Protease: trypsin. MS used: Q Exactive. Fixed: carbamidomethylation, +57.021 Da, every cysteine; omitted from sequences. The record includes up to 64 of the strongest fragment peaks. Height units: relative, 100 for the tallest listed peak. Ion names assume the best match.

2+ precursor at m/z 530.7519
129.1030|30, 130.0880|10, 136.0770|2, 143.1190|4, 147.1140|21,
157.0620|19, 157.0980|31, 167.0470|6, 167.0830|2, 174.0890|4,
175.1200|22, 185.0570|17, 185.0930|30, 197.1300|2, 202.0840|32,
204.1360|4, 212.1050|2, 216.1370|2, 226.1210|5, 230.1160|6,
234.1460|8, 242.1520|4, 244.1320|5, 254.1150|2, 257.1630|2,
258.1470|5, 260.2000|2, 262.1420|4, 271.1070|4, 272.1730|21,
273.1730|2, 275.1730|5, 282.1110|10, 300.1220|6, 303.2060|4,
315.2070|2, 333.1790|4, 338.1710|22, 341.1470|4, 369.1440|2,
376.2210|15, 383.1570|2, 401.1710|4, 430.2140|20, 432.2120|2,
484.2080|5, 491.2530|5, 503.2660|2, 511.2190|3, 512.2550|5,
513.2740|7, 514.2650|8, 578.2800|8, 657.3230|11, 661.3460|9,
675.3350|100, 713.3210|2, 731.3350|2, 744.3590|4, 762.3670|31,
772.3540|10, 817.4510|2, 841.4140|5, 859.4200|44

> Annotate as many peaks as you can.
129.1030 -> y1-H2O, 130.0880 -> y1-NH3, 147.1140 -> y1, 157.0980 -> internal-PS-CO, 167.0830 -> internal-PS-H2O, 174.0890 -> a2, 185.0570 -> b2-NH3, 185.0930 -> internal-PS, 202.0840 -> b2, 212.1050 -> internal-NP, 230.1160 -> internal-TQ, 257.1630 -> y2-H2O, 258.1470 -> y2-NH3, 275.1730 -> y2, 282.1110 -> b3-NH3, 300.1220 -> internal-PSD, 338.1710 -> y6(2+), 369.1440 -> b4-NH3, 376.2210 -> y3, 401.1710 -> internal-PSDT, 430.2140 -> y8(2+), 484.2080 -> internal-PSPSD, 491.2530 -> y4, 578.2800 -> y5, 657.3230 -> y6-H2O, 675.3350 -> y6, 744.3590 -> y7-H2O, 762.3670 -> y7, 841.4140 -> y8-H2O, 859.4200 -> y8

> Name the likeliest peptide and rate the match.
1) SNPSPSDTQK (firm, 99%)

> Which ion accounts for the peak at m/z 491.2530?
The signal at m/z 491.2530 corresponds to y4, namely the last 4 residues (DTQK), charge 1+.

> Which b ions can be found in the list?
b2.

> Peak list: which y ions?
y1, y2, y3, y4, y5, y6, y7 and y8.

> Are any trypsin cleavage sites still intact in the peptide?
Count: 0.